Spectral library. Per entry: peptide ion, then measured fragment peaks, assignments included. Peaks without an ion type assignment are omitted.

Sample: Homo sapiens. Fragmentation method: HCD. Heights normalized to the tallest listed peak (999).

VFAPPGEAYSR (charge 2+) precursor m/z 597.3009
<pre>
120.08 | 109 "imm. F"
136.08 | 13 "imm. Y"
141.10 | 70 "internal AP-CO"
169.10 | 49 "internal AP"
175.12 | 21 "y1"
219.15 | 236 "a2"
247.14 | 246 "b2"
262.15 | 10 "y2"
318.18 | 47 "b3"
381.18 | 14 "internal PPGE"
390.19 | 257 "y7^2"
425.21 | 13 "y3"
438.71 | 999 "y8^2"
474.23 | 30 "y9^2"
496.25 | 49 "y4"
625.29 | 21 "y5"
682.31 | 115 "y6"
761.36 | 11 "y7-H2O"
762.34 | 13 "y7-NH3"
779.37 | 540 "y7"
858.41 | 27 "y8-H2O"
859.39 | 23 "y8-NH3"
876.42 | 421 "y8"
947.46 | 247 "y9"
1094.53 | 19 "y10"
</pre>
ID confidence: 99%

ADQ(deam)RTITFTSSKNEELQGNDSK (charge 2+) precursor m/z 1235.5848
<pre>
101.07 | 29 "imm. Q"
129.10 | 91 "y1-H2O"
147.11 | 88 "y1"
187.14 | 261 "internal TI-CO"
215.14 | 187 "internal TI"
221.13 | 32 "internal TF-CO"
234.14 | 306 "y2"
249.12 | 84 "internal TF"
298.18 | 129 "internal TIT-H2O"
316.19 | 140 "internal TIT"
349.17 | 200 "y3"
463.21 | 150 "y4"
472.22 | 36 "b4"
502.23 | 28 "y5-H2O"
520.24 | 999 "y5"
630.28 | 79 "y6-H2O"
631.27 | 227 "y6-NH3"
648.30 | 459 "y6"
761.38 | 427 "y7"
890.42 | 235 "y8"
999.98 | 28 "y18^2"
1019.46 | 223 "y9"
1133.51 | 461 "y10"
1226.58 | 350 "prec-H2O^2"
1563.72 | 29 "b14-NH3"
1805.86 | 32 "b16-NH3"
1822.87 | 26 "b16"
</pre>
ID confidence: 99%

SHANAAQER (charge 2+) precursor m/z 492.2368
<pre>
110.07 | 107 "imm. H"
158.09 | 46 "y1-NH3"
175.12 | 180 "y1"
181.11 | 25 "internal HA-CO"
197.10 | 204 "a2"
207.09 | 40 "b2-H2O"
209.10 | 52 "internal HA"
225.10 | 794 "b2"
257.12 | 26 "internal ANA"
278.12 | 34 "b3-H2O"
287.13 | 23 "y2-NH3"
296.13 | 175 "b3"
304.16 | 24 "y2"
410.18 | 36 "b4"
415.19 | 36 "y3-NH3"
432.22 | 35 "y3"
440.21 | 27 "y8-NH3^2"
448.72 | 199 "y8^2"
503.26 | 86 "y4"
574.29 | 102 "y5"
671.31 | 56 "y6-NH3"
688.34 | 400 "y6"
742.35 | 43 "y7-NH3"
759.37 | 999 "y7"
</pre>
ID confidence: 99%